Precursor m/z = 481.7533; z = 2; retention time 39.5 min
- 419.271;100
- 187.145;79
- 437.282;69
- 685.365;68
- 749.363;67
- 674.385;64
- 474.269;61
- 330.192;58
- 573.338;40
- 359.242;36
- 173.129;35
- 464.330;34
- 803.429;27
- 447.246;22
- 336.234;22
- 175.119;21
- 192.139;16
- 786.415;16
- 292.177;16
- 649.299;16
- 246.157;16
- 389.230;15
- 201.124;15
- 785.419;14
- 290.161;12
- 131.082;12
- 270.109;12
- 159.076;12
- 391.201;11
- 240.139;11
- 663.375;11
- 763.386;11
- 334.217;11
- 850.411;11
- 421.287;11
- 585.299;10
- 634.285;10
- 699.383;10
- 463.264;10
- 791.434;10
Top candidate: ASETVDIAR at M+1
Confidence: very likely, 90%
Lower-ranked matches: none
Modified residues: none
Formula: C39H68N12O16
Calculated mass: 960.4876 Da
Share of listed intensity explained: 28%
Bond coverage: 7 of 8
Neutral mass: 961.492 Da (M+1 peak)
Order not fixed by the main ion series: A1-S2
Peaks accounted for: y6 at 674.385, y4 at 474.269, y5 at 573.338, y3 at 359.242, y7 at 803.429, y1 at 175.119, y2 at 246.157, y7-H2O at 785.419, a2 at 131.082, b3-H2O at 270.109, b2 at 159.076

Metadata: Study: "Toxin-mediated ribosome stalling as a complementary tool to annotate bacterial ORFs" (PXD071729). Material from Mycobacterium tuberculosis H37Rv was analysed. The enzyme used for digestion was trypsin. The experiment used Orbitrap Eclipse as its mass spectrometer.